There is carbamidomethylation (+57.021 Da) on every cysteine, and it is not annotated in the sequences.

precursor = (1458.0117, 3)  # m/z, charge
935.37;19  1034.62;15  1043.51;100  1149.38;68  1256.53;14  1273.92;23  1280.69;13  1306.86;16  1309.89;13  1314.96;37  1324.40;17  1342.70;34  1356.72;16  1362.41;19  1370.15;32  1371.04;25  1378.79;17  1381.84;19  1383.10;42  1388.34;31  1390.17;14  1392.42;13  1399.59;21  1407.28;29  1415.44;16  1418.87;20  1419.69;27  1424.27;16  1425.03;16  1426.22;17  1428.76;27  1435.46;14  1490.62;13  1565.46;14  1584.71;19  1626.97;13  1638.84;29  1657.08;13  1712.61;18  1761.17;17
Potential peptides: {"LNEIDFYEAFMEEPMTIPDKPN(deam)SEEEIVSFVEEHRR picked at isotope +1": 0.80}
Neutral mass: 4371.013 Da (M+1 peak)
Labelled peaks: y17++ (1043.51); y19++ +PD (1149.38); y24++ (1435.46); y26++ +ME (1565.46); y27++ +F (1638.84); b28++ (1657.08); y21++ or b21++ (1256.53)

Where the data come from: Digestion of the proteins employed trypsin. Fragment ions were generated by CID. Expect fragment mass errors of up to 0.5 m/z.